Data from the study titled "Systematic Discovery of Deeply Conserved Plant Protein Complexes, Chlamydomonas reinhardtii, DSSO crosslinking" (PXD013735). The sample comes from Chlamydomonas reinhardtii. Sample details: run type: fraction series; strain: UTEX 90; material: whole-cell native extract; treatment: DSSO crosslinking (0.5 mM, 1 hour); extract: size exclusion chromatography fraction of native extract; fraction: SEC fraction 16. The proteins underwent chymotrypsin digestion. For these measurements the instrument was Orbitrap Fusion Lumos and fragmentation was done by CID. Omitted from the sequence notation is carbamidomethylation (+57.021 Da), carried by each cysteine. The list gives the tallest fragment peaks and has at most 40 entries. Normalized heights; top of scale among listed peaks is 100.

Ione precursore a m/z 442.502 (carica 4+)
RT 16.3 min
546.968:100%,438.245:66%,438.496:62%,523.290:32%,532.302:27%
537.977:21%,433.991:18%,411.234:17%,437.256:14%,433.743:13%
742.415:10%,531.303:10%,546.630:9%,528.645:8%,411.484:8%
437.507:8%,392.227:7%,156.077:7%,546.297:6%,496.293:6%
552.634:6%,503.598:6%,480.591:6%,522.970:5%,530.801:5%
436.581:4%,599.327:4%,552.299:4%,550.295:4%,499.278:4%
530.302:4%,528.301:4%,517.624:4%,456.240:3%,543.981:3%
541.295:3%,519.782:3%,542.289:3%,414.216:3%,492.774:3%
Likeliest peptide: KAKLREEEALSRTVH
Conf.: near certain
Modified residues: none; Formula: C75H131N25O24; Calculated monoisotopic mass: 1765.9799 Da; Matched intensity: 59%; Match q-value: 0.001; From protein: Kinesin-like protein (CHLRE_09g386700v5, A0A2K3DCE9); Organism: Chlamydomonas reinhardtii; Measured neutral mass: 1765.979 Da; Residues whose order the peaks leave open: L4-E8, S11-V14
Explained peaks:
y(14)+++: 546.968
parent-NH3++++: 438.245
parent-NH3++++ 13C: 438.496
y(13)+++: 523.290
b(14)+++: 537.977
y(7)++: 392.227
y(1)+: 156.077
y(12)+++: 480.591
y(5)+: 599.327
b(9)++: 528.301
b(9)-NH3++: 519.782
b(8)++: 492.774